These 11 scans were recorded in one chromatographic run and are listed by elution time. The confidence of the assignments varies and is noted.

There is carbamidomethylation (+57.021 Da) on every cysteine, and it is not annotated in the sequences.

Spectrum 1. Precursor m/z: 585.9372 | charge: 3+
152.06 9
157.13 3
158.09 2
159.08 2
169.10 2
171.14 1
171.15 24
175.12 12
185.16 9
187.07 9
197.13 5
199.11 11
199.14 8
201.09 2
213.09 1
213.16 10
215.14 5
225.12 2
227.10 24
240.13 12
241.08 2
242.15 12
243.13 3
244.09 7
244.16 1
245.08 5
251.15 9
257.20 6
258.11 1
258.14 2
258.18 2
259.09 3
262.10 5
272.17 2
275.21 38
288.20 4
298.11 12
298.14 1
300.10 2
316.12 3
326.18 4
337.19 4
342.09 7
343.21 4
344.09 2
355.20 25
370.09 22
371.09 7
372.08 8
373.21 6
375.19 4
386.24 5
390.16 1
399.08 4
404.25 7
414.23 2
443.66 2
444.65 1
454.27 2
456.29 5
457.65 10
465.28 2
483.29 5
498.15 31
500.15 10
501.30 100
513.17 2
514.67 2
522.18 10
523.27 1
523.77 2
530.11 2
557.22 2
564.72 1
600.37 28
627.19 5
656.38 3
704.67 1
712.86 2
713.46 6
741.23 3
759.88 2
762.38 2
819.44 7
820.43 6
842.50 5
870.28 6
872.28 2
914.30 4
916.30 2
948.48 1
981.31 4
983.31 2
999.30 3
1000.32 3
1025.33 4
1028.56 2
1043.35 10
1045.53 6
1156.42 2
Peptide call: not identified
Measured neutral mass: 1754.790 Da
Several fragments fit a peptide of similar m/z: GAPAENHHVGPSHPEYAELPAR, charge 4, m/z 584.78; its peaks: y1 175.12, y3 343.21, y4 456.29, y6 656.38, y7 819.44, y8 948.48, y9 1045.53

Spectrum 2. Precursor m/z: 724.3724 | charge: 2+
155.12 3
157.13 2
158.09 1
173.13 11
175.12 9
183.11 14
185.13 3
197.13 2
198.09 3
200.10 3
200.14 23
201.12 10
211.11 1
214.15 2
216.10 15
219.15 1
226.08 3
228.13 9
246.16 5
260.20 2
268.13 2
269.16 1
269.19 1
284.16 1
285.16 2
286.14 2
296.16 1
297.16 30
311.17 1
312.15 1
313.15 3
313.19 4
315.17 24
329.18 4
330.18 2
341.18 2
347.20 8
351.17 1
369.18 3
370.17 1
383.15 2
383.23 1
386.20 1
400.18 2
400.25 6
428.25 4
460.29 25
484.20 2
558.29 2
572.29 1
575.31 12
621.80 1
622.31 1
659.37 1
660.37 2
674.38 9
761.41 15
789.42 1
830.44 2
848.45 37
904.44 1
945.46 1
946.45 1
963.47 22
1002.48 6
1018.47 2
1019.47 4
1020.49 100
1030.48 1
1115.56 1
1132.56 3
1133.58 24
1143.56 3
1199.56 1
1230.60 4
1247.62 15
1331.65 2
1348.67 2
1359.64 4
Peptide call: VTNLGDSSVDLTAR
Estimated confidence: confident, 99%
Error: -0.8 ppm
Measured neutral mass: 1446.730 Da
Order not shown by the fragments: none
Interpreted peaks:
- 158.09: y1-NH3
- 173.13: a2
- 175.12: y1
- 183.11: b2-H2O
- 198.09: TN-H2O internal
- 200.14: NL-CO internal
- 201.12: b2
- 216.10: TN internal
- 228.13: NL internal
- 246.16: y2
- 285.16: NLG internal
- 286.14: LGD internal
- 297.16: b3-H2O
- 311.17: TNL-H2O internal
- 315.17: b3
- 329.18: TNL internal
- 330.18: y3-NH3
- 347.20: y3
- 386.20: TNLG internal
- 400.18: NLGD internal
- 400.25: a4
- 428.25: b4
- 460.29: y4
- 558.29: y5-NH3
- 575.31: y5
- 674.38: y6
- 761.41: y7
- 830.44: y8-H2O
- 848.45: y8
- 945.46: y9-H2O
- 946.45: y9-NH3
- 963.47: y9
- 1002.48: y10-H2O
- 1020.49: y10
- 1115.56: y11-H2O
- 1133.58: y11
- 1230.60: y12-NH3
- 1247.62: y12
- 1331.65: y13-NH3
- 1348.67: y13

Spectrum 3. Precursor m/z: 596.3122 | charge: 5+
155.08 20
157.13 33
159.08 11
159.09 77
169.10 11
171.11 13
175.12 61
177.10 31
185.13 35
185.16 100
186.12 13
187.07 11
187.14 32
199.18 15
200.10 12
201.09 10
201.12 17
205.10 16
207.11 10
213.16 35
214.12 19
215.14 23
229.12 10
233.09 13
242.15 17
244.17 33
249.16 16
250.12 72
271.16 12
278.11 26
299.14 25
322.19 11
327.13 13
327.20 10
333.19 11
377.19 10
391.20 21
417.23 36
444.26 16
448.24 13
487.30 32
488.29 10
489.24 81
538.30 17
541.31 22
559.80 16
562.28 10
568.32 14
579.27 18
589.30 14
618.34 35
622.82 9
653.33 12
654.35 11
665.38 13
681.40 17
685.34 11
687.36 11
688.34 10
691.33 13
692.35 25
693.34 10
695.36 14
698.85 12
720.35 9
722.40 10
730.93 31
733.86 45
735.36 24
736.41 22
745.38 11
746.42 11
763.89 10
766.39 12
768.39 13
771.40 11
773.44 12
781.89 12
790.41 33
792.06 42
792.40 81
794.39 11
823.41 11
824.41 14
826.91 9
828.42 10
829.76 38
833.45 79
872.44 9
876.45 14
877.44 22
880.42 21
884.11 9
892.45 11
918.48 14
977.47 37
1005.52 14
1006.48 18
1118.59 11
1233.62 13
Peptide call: unknown
Measured neutral mass: 2976.525 Da

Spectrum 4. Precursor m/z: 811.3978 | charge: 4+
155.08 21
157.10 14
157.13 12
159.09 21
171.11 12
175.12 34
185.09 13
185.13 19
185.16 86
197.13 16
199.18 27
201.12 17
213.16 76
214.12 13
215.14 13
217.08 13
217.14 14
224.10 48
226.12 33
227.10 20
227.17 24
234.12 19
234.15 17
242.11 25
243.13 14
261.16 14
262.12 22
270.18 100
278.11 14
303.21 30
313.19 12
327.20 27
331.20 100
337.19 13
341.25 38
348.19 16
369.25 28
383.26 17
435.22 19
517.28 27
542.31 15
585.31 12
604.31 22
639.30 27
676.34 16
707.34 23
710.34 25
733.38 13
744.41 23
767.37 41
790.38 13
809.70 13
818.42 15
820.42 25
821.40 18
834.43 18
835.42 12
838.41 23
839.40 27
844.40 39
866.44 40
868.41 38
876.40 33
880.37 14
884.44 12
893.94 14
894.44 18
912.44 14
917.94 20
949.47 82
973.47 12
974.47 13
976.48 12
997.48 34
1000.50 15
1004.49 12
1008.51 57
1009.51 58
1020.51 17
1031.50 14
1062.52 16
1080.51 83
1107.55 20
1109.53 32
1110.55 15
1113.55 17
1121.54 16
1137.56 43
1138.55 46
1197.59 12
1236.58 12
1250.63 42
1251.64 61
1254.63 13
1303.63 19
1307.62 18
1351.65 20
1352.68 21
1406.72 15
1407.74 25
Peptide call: unassigned
Measured neutral mass: 3241.562 Da

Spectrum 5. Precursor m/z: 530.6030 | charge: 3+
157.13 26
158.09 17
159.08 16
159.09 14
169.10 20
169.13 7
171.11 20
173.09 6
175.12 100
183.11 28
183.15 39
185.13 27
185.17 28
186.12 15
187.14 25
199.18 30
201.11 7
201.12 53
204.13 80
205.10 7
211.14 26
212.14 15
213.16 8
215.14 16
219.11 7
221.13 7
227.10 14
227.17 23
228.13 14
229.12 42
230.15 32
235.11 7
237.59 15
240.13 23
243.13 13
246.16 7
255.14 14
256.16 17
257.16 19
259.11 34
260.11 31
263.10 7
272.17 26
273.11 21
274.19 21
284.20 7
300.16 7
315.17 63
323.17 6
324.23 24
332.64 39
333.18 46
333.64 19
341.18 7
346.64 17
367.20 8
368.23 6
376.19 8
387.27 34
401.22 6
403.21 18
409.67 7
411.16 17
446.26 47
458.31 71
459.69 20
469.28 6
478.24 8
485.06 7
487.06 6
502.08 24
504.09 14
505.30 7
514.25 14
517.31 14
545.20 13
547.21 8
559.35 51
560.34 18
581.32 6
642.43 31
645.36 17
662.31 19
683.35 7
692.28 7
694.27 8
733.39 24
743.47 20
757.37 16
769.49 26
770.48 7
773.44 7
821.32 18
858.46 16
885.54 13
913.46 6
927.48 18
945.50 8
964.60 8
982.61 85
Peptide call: no reliable match
Measured neutral mass: 1588.787 Da
Several fragments fit a peptide of similar m/z: LDFTKPAATLAALVR, charge 3, m/z 529.65; its peaks: y1 175.12, b2 229.12, y2 274.19, b3 376.19, y3 387.27, y4 458.31, y6 642.43, b9 945.50, y10 982.61

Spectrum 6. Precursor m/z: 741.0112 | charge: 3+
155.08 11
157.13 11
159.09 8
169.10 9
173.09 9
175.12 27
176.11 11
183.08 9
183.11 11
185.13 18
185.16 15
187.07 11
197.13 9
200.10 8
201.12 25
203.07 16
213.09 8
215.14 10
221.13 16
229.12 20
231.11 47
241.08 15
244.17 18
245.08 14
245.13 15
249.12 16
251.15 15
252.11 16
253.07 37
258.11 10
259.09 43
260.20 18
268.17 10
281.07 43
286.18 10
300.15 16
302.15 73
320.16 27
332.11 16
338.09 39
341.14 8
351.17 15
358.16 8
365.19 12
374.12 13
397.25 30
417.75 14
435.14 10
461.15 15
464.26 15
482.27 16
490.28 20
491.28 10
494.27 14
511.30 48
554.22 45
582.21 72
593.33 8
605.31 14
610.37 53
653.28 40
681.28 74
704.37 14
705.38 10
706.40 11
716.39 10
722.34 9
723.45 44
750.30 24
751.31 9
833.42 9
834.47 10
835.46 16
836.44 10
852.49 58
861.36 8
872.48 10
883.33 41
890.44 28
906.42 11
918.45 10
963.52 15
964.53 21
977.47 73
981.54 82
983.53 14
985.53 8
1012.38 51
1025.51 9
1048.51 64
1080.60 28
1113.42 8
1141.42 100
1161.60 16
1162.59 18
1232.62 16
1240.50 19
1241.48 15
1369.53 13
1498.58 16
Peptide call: not identified
Measured neutral mass: 2220.012 Da

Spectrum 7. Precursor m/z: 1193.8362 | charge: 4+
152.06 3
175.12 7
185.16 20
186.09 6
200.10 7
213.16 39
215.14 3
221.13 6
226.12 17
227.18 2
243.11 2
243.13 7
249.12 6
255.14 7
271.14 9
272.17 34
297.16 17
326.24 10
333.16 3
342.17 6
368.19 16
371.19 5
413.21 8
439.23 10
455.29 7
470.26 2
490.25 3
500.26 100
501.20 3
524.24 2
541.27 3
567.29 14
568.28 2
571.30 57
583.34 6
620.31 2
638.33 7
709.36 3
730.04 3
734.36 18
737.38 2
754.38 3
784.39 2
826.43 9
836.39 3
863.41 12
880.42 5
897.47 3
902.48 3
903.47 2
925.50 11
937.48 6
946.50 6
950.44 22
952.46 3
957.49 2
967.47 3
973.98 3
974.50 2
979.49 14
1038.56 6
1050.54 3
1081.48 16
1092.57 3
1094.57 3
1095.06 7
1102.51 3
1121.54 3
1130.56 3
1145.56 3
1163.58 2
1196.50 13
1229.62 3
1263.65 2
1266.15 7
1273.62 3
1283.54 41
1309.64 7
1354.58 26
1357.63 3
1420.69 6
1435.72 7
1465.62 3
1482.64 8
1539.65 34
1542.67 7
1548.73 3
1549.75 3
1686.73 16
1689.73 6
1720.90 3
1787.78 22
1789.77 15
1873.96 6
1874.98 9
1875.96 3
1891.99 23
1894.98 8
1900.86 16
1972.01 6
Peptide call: unidentified
Measured neutral mass: 4771.316 Da

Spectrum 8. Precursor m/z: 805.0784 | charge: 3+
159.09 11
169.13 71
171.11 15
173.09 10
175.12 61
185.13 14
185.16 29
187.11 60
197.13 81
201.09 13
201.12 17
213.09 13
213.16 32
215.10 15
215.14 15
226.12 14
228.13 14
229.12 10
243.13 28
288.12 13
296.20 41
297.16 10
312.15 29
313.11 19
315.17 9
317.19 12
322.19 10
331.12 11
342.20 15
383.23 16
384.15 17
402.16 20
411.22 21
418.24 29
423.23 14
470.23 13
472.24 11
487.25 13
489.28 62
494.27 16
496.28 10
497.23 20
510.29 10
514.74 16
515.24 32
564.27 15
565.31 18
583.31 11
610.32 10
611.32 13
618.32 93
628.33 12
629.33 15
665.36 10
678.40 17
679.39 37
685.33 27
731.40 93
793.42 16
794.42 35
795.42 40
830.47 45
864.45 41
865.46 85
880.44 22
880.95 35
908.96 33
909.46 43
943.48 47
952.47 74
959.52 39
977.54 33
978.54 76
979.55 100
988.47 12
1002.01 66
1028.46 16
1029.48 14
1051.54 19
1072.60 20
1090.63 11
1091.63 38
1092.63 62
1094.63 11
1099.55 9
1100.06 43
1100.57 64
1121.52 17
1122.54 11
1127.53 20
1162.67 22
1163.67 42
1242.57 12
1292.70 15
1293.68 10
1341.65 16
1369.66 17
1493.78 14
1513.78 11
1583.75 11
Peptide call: ALIADLHMEVFGETINERAQR
Estimated confidence: likely, 65%
Measured neutral mass: 2412.213 Da
Interpreted peaks:
- 175.12: y1
- 185.13: b2
- 494.27: y8 2+
- 865.46: b8
- 1099.55: y9-NH3

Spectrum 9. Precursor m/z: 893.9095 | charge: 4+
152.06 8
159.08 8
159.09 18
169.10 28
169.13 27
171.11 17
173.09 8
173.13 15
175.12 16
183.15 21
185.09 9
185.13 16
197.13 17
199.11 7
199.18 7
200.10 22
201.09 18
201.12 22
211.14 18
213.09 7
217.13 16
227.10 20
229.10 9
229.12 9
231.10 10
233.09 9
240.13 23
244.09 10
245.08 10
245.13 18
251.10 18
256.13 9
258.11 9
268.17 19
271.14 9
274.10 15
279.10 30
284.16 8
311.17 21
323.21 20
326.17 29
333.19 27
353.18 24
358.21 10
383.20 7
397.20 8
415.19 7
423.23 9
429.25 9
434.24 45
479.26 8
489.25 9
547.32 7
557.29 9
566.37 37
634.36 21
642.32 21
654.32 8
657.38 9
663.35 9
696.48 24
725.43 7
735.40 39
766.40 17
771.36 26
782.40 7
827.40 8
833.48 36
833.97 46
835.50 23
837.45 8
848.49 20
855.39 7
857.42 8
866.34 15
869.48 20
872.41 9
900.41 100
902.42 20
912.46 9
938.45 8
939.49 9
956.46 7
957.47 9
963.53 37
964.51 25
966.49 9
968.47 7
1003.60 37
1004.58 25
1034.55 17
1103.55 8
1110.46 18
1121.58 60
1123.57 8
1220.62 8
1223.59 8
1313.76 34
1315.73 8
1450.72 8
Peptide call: not identified
Measured neutral mass: 3571.609 Da

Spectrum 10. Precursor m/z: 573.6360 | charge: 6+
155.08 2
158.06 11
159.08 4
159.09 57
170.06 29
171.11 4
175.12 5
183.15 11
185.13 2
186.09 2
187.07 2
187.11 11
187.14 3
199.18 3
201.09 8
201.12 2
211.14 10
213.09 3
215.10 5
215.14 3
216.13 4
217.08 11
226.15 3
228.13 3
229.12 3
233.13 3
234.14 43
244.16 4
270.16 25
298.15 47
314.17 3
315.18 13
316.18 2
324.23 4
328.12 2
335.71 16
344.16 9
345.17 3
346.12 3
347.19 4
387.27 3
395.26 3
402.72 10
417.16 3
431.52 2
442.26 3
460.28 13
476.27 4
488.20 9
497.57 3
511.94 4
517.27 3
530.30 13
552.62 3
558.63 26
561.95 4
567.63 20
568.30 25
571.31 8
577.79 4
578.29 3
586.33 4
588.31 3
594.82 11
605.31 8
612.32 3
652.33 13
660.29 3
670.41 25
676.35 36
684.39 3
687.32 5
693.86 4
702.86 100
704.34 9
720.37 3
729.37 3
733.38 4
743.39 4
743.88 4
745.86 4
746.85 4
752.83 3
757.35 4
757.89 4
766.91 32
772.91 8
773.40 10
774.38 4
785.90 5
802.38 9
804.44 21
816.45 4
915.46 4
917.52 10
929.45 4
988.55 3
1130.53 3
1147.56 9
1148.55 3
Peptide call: no confident match
Measured neutral mass: 3435.772 Da
Several fragments fit a peptide of similar m/z: WKTDEAAIKAELESK, charge 3, m/z 573.63; its peaks: y2 234.14, b2 315.18, y4 476.27, y5 605.31, b5 660.29, b7 802.38, y7 804.44, b8 915.46

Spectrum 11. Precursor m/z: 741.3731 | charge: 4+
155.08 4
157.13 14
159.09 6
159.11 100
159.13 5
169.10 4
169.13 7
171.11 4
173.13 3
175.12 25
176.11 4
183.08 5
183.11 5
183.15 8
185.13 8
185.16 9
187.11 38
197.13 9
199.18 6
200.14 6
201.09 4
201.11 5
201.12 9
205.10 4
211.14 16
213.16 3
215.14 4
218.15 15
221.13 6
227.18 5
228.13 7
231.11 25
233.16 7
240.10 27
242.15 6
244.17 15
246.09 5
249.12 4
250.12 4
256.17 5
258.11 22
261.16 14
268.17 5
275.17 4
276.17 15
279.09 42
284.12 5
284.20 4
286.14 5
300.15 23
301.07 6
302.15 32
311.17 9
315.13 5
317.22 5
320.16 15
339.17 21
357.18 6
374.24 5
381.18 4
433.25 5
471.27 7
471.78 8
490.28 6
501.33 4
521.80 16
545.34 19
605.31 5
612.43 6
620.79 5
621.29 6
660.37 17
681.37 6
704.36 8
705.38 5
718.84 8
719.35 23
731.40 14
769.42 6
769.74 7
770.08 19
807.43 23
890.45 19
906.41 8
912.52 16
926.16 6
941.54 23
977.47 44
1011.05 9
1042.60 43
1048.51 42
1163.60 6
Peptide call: no reliable match
Measured neutral mass: 2961.463 Da

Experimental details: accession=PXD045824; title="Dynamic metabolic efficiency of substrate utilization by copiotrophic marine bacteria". The study covers Alteromonas macleodii and Ruegeria pomeroyi DSS-3. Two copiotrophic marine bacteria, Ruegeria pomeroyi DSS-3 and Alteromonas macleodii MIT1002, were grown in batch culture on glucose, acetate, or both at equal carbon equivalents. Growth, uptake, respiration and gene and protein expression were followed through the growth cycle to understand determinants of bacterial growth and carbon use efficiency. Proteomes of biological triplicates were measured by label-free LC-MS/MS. Experimental condition: strain: DSS-3; material: cells; medium: glucose + acetate. Digestion was done with trypsin. MS/MS acquired on Orbitrap Fusion.